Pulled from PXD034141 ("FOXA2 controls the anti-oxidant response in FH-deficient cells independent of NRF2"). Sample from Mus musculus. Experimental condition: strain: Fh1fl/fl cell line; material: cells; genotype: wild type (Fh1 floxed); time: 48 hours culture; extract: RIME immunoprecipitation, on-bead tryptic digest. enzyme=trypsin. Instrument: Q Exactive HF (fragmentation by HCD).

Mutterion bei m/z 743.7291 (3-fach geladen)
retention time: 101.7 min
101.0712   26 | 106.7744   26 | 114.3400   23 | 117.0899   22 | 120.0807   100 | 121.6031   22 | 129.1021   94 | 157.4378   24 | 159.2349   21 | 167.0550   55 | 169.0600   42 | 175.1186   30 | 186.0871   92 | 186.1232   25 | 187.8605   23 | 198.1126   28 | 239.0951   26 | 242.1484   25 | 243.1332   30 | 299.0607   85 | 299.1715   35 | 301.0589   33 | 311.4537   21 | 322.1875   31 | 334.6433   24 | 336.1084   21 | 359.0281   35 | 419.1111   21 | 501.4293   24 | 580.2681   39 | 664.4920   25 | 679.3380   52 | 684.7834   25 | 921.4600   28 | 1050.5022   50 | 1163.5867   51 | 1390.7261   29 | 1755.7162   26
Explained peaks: Imm-Q 101.07, Imm-F 120.08, b2-NH3 169.06, y1 175.12, b2 186.09, int(QL) 242.15, int(LE) 243.13, b3 299.17, y2 322.19, y4 580.27, y5 679.34, y6 921.46, y7 1050.50, y8 1163.59, y10 1390.73
Plausible peptides: {"GQLEANLLQVLEK(glut)VEEFR": "highly likely"}
Chemical formula: C99H161N25O33; Error: -1.5 ppm; Matched intensity: 47%; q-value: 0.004; Species: Mus musculus; Order not shown by the fragments: G1-Q2, E4-L8, Q9-V10